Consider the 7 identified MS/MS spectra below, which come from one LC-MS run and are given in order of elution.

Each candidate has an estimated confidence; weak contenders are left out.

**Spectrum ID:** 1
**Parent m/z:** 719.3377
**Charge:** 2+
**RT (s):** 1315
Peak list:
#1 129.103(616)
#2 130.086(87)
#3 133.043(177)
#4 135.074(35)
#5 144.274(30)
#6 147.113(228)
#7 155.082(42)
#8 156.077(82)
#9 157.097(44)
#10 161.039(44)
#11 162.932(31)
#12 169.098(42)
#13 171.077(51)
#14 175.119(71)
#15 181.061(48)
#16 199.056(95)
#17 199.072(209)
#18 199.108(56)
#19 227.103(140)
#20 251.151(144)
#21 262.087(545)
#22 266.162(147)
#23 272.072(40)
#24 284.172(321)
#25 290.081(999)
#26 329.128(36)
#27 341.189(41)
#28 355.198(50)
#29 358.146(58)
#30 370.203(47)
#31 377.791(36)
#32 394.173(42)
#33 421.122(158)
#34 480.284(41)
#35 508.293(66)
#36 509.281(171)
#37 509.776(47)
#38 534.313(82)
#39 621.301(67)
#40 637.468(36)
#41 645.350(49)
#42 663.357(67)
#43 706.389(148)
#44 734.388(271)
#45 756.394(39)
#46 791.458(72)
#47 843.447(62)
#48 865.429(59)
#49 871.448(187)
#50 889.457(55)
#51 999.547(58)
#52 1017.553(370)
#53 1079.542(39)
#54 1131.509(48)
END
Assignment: C(cam)EMPEKEHIHK
How sure: 99%
Lower-ranked matches: n/a
Calculated monoisotopic mass: 1436.6541 Da
Backbone bonds with an ion: 7 of 10
Species: Treponema denticola
Peak identities: 290.081 is b2 | 129.103 is y1-H2O | 262.087 is a2 | 1017.553 is y8 | 284.172 is y2 | 734.388 is int PEKEHI | 147.113 is y1 | 133.043 is a1 | 509.281 is y8++ | 421.122 is b3 | 266.162 is y2-H2O | 251.151 is int HI | 227.103 is int PE | 130.086 is y1-NH3 | 534.313 is y4 | 791.458 is y6 | 663.357 is y5 | 621.301 is int PEKEH | 508.293 is int KEHI | 358.146 is int EMP | 999.547 is y8-H2O | 199.108 is int PE-CO | 355.198 is int PEK | 645.350 is y5-H2O | 272.072 is b2-H2O

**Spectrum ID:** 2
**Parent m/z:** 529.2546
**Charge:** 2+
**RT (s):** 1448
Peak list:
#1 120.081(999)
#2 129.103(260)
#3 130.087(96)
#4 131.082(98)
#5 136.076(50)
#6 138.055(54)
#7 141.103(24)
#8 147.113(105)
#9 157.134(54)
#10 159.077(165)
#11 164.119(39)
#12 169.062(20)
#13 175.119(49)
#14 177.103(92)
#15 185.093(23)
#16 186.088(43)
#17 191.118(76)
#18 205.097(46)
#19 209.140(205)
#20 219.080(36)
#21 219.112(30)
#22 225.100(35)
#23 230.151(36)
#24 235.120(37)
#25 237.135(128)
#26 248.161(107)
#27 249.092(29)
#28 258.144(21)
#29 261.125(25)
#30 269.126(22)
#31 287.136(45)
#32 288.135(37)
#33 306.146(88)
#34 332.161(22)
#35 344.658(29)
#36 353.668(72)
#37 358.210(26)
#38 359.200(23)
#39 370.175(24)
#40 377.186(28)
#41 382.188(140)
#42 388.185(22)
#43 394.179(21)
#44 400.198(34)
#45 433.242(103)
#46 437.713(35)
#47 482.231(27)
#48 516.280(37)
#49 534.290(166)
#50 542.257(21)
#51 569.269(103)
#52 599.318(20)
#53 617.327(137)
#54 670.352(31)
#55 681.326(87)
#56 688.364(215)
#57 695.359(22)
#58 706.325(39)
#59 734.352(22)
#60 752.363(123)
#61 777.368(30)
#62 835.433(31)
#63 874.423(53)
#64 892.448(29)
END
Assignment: TGFAM(ox)TGQTK
How sure: 99%
Lower-ranked matches: n/a
Calculated monoisotopic mass: 1056.4910 Da
Backbone bonds with an ion: 7 of 9
Species: Treponema denticola
Peak identities: 120.081 is imm. F | 129.103 is y1-H2O | 688.364 is y7-CH4SO | 534.290 is y5 | 159.077 is b2 | 617.327 is y6-CH4SO | 752.363 is y7 | 248.161 is y2 | 147.113 is y1 | 433.242 is y4 | 131.082 is a2 | 130.087 is y1-NH3 | 177.103 is int GF-CO | 306.146 is b3 | 681.326 is y6 | 191.118 is int FA-CO | 205.097 is int GF | 287.136 is int TGQ | 186.088 is int GQ | 288.135 is b3-H2O | 516.280 is y5-H2O | 219.080 is int AM(ox) | 230.151 is y2-H2O | 835.433 is y8-CH4SO | 219.112 is int FA | 249.092 is int M(ox)T | 377.186 is b4 | 358.210 is y3-H2O | 734.352 is y7-H2O | 269.126 is int TGQ-H2O | 388.185 is int TGQT | 332.161 is y6-H2O++

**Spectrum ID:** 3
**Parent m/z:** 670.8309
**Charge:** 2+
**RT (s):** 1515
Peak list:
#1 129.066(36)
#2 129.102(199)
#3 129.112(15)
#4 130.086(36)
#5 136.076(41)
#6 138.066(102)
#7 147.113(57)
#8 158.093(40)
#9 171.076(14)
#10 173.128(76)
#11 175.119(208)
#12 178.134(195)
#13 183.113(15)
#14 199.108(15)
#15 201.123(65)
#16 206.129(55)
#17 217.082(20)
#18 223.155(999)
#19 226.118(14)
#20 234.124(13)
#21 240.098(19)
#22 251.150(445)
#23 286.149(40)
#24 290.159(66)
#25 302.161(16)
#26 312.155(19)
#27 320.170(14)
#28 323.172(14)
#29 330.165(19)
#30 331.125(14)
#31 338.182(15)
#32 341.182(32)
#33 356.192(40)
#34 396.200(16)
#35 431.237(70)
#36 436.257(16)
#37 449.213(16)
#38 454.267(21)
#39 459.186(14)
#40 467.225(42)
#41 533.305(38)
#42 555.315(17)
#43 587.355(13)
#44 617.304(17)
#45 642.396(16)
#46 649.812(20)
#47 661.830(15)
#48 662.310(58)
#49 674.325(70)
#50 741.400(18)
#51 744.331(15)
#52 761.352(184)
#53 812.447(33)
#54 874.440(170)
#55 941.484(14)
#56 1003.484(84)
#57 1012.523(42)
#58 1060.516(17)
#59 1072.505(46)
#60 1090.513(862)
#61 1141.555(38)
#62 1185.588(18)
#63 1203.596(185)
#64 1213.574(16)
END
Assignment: HISELSGGEQQR
How sure: 99%
Lower-ranked matches: n/a
Calculated monoisotopic mass: 1339.6480 Da
Backbone bonds with an ion: 9 of 11
Species: Treponema denticola
Peak identities: 223.155 is a2 | 1090.513 is y10 | 251.150 is b2 | 175.119 is y1 | 1203.596 is y11 | 761.352 is y7 | 874.440 is y8 | 1003.484 is y9 | 173.128 is int IS-CO | 431.237 is y3 | 674.325 is y6 | 201.123 is int IS | 1072.505 is y10-H2O | 467.225 is b4 | 286.149 is y2-NH3 | 158.093 is y1-NH3 | 217.082 is int SE | 330.165 is int ISE | 312.155 is int ISE-H2O | 1185.588 is y11-H2O | 617.304 is y5 | 449.213 is b4-H2O | 183.113 is int IS-H2O | 661.830 is prec-H2O++ | 338.182 is b3 | 744.331 is y7-NH3 | 331.125 is int SGGE | 320.170 is b3-H2O

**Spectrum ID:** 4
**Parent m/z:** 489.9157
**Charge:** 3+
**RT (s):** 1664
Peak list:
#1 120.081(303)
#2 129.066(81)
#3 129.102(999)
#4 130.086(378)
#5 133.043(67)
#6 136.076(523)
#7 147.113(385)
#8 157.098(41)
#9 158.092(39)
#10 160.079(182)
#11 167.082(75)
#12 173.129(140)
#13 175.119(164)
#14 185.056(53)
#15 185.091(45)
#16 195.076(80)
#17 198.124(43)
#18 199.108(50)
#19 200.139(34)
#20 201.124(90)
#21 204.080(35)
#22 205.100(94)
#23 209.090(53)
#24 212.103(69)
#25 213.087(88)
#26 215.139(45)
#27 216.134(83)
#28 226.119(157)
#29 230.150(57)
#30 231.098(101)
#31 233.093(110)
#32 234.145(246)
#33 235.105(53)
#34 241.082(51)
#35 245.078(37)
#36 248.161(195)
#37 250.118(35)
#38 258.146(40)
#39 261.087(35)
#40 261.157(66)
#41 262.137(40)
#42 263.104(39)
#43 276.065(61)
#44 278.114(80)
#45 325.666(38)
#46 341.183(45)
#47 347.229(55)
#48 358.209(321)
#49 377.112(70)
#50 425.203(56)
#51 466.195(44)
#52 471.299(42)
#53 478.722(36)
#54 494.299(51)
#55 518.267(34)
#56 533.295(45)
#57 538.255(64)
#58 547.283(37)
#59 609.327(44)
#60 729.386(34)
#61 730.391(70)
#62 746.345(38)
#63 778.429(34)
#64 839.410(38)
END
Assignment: EENKKTEDFLSK
How sure: 99%
Lower-ranked matches: n/a
Calculated monoisotopic mass: 1466.7253 Da
Backbone bonds with an ion: 6 of 11
Species: Treponema denticola
Peak identities: 129.102 is y1-H2O | 147.113 is y1 | 130.086 is y1-NH3 | 120.081 is imm. F | 234.145 is y2 | 231.098 is a2 | 216.134 is y2-H2O | 347.229 is y3 | 241.082 is b2-H2O | 494.299 is y4 | 609.327 is y5 | 839.410 is y7 | 478.722 is b8-H2O++

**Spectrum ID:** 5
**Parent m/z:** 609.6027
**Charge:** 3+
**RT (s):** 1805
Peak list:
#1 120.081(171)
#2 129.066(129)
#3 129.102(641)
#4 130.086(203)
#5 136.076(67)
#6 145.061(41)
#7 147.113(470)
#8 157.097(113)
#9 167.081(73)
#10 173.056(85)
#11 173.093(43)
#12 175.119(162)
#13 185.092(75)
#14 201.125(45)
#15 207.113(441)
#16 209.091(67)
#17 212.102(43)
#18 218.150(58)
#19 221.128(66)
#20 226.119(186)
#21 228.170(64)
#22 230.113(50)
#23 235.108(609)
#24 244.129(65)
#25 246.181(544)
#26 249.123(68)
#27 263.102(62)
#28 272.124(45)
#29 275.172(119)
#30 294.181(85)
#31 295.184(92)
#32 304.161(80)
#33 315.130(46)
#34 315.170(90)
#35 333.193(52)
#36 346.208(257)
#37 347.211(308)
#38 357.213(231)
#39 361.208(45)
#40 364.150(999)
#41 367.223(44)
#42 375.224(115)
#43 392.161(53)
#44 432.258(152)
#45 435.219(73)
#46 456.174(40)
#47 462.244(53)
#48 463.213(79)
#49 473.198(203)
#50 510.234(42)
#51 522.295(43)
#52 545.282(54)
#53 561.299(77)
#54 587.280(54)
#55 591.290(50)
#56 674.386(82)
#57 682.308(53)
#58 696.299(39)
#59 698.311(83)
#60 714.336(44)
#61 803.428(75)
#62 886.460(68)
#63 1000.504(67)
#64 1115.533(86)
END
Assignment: DGVGATM(ox)DNM(ox)ELEKER
How sure: 90%
Lower-ranked matches: n/a
Calculated monoisotopic mass: 1825.7822 Da
Backbone bonds with an ion: 8 of 15
Species: Treponema denticola
Peak identities: 175.119 is y1 | 432.258 is y3 | 1115.533 is y9-CH4SO | 173.056 is b2 | 674.386 is y5 | 304.161 is y2 | 561.299 is y4 | 803.428 is y6 | 886.460 is y7-CH4SO | 1000.504 is y8-CH4SO | 244.129 is a3 | 272.124 is b3 | 145.061 is a2

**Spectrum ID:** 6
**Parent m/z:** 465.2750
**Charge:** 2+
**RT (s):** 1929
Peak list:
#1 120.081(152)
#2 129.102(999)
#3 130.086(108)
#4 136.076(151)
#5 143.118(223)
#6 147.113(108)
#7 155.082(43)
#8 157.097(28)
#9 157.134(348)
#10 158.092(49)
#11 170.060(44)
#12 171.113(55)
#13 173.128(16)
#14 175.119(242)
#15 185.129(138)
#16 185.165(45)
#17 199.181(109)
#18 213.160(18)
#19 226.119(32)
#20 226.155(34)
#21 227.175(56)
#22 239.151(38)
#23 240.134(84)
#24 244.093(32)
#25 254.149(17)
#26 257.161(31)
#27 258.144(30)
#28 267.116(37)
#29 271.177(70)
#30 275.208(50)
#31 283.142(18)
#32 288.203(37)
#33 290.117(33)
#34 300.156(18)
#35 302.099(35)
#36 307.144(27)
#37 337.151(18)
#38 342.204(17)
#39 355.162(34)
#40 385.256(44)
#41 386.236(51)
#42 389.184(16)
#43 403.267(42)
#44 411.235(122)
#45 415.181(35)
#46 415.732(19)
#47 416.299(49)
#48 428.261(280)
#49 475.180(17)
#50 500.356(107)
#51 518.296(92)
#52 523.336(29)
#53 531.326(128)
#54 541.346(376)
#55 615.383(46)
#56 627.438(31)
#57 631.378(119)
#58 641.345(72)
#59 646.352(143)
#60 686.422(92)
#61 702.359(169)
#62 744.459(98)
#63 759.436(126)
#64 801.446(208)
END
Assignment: KDADIVLR
How sure: 90%
Lower-ranked matches: n/a
Calculated monoisotopic mass: 928.5342 Da
Backbone bonds with an ion: 6 of 7
Species: Treponema denticola
Peak identities: 175.119 is y1 | 801.446 is y7 | 500.356 is y4 | 686.422 is y6 | 271.177 is y2-NH3 | 158.092 is y1-NH3 | 615.383 is y5 | 288.203 is y2 | 226.119 is b2-H2O

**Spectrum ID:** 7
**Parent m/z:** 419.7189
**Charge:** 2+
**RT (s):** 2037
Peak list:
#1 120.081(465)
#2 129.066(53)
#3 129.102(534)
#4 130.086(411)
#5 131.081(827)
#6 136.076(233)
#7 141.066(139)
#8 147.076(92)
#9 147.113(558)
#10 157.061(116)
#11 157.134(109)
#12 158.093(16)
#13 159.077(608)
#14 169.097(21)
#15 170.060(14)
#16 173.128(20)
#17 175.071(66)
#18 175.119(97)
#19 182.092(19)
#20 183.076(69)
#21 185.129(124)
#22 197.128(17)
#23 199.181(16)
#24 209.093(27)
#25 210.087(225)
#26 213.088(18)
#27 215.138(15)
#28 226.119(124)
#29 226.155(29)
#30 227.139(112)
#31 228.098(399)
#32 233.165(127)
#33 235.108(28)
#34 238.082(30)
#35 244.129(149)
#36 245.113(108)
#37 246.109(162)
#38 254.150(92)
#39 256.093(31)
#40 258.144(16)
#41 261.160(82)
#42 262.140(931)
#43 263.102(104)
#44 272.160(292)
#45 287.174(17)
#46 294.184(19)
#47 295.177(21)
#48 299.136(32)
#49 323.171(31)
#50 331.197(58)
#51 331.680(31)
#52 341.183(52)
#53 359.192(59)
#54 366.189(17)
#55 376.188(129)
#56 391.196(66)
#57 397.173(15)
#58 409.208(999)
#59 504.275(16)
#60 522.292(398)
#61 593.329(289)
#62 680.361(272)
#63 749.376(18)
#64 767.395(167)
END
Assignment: ASSALFDK
How sure: 99%
Lower-ranked matches: n/a
Calculated monoisotopic mass: 837.4232 Da
Backbone bonds with an ion: 7 of 7
Species: Treponema denticola
Peak identities: 409.208 is y3 | 262.140 is y2 | 131.081 is a2 | 159.077 is b2 | 147.113 is y1 | 129.102 is y1-H2O | 120.081 is imm. F | 130.086 is y1-NH3 | 228.098 is b3-H2O | 522.292 is y4 | 272.160 is int SAL | 593.329 is y5 | 680.361 is y6 | 767.395 is y7 | 246.109 is b3 | 244.129 is y2-H2O | 141.066 is b2-H2O | 376.188 is int LFD | 233.165 is int LF-CO | 185.129 is int AL | 157.061 is int SS-H2O | 157.134 is int AL-CO | 245.113 is y2-NH3 | 263.102 is int FD | 254.150 is int SAL-H2O | 147.076 is int SS-CO | 261.160 is int LF | 175.071 is int SS | 391.196 is y3-H2O | 359.192 is int SSAL | 299.136 is b4-H2O | 331.680 is y6-H2O++ | 235.108 is int FD-CO | 749.376 is y7-H2O

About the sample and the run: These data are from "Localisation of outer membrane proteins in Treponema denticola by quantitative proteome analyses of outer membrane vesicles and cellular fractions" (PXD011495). The sample is from Treponema denticola ATCC 35405. Experimental condition: strain: ATCC 35405. The proteins had been digested by trypsin. Analysis was carried out on Q Exactive.